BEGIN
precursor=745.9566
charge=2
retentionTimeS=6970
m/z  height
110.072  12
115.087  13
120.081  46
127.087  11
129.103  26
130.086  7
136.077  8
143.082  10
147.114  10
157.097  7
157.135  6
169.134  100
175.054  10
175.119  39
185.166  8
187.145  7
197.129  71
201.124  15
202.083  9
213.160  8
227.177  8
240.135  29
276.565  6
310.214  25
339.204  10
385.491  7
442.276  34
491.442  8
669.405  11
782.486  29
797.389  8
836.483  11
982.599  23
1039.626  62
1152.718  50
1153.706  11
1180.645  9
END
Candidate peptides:
- (carb)-VPVLGSLLNLPGIR (0.99)
Modified residues: carbamylation on the N-terminus; Formula: C68H119N19O18; Mass error: +0.4 ppm; Intensity explained: 71%; Cleavages seen: 9 of 13
Assigned peaks: [(115.087, "a1"), (143.082, "b1"), (169.134, "internal PV-CO"), (175.119, "y1"), (185.166, "internal VL-CO"), (197.129, "internal PV"), (201.124, "internal SL"), (213.160, "internal VL"), (227.177, "internal LL"), (240.135, "b2"), (310.214, "internal PVL"), (339.204, "b3"), (442.276, "y4"), (669.405, "y6"), (782.486, "y7"), (982.599, "y9"), (1039.626, "y10"), (1152.718, "y11")]

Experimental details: The material is from Homo sapiens. Experimental condition: method: shotgun proteomics, Q Exactive. enzyme=trypsin. These are HCD spectra.